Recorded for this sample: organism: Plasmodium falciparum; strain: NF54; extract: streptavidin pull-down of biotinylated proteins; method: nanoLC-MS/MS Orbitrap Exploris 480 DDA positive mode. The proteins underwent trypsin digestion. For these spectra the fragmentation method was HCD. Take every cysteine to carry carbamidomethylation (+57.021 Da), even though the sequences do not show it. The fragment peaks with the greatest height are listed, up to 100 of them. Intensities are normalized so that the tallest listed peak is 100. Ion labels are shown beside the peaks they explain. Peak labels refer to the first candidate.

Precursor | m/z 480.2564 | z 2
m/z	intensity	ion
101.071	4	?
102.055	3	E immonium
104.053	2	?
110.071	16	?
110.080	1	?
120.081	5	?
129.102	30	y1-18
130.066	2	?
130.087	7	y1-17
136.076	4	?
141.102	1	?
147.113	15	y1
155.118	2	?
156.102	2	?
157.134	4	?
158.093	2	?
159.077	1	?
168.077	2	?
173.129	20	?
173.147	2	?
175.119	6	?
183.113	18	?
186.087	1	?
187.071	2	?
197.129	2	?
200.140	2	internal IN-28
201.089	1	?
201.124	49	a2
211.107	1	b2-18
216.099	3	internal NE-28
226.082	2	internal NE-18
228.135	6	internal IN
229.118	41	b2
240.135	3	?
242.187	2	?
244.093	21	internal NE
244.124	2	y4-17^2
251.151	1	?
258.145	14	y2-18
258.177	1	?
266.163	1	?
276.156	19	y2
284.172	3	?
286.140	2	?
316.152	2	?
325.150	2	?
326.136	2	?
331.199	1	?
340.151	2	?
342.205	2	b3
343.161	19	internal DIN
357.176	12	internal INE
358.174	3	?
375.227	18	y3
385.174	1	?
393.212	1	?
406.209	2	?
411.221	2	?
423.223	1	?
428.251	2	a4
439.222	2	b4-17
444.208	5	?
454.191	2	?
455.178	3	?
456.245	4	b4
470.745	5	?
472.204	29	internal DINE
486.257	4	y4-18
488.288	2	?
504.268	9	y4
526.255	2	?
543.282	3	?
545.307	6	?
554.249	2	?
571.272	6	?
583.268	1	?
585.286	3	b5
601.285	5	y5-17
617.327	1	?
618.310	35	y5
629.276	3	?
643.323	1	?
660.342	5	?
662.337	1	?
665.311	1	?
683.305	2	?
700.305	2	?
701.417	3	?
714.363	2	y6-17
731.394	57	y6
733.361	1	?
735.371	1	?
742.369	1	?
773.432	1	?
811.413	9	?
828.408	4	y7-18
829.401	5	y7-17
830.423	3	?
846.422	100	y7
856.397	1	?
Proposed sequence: IDINEVEK, probability 99%
Modified residues: none
Intensity explained: 72%
Bond coverage: 7 of 7
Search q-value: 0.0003